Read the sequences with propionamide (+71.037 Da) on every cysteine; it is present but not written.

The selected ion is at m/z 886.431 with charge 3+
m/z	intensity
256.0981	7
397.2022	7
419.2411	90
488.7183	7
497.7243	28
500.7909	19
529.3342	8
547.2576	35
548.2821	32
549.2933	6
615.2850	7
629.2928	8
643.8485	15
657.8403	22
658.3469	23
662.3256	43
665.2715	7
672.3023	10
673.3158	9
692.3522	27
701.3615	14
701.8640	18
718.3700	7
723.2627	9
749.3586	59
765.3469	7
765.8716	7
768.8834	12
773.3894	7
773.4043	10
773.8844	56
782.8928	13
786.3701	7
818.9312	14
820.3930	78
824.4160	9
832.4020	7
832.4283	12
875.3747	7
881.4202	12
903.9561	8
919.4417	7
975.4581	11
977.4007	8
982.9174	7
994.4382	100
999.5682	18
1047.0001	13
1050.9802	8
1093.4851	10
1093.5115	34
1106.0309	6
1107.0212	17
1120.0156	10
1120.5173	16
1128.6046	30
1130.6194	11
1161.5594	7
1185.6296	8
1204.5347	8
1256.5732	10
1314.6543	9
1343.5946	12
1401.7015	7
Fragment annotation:
419.2411 → y3
488.7183 → y8-H2O++
497.7243 → y8++
529.3342 → b5
547.2576 → y9++
548.2821 → y4
657.8403 → b12++
658.3469 → b12++ iso1
662.3256 → y5
672.3023 → y11++
692.3522 → b13-H2O++
701.3615 → b13++
701.8640 → b13++ iso1
749.3586 → y6
765.3469 → y13++
773.4043 → b7
773.8844 → b14-H2O++
782.8928 → b14++
820.3930 → y7
832.4283 → b15++
919.4417 → b16++
977.4007 → y8-NH3
994.4382 → y8
999.5682 → b9
1047.0001 → b19-NH3++
1093.5115 → y9
1120.0156 → b20++
1120.5173 → b20++ iso1
1128.6046 → b10
1185.6296 → b11
1256.5732 → y10
1314.6543 → b12
1343.5946 → y11
1401.7015 → b13
Leading candidate: KVTSLDELLEGESYVCASNEPFR (prob. 99%)
Elemental formula: C115H181N29O41S; Monoisotopic mass: 2656.2690 Da; Intensity explained: 76%; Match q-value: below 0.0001; Species: Homo sapiens

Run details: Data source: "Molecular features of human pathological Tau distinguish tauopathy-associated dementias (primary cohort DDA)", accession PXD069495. The sample comes from Homo sapiens. Experimental condition: material: cerebral cortex; clinical group: chronic traumatic encephalopathy; extract: sarkosyl-insoluble fraction. The proteins had been digested by trypsin. Instrument used: timsTOF Pro.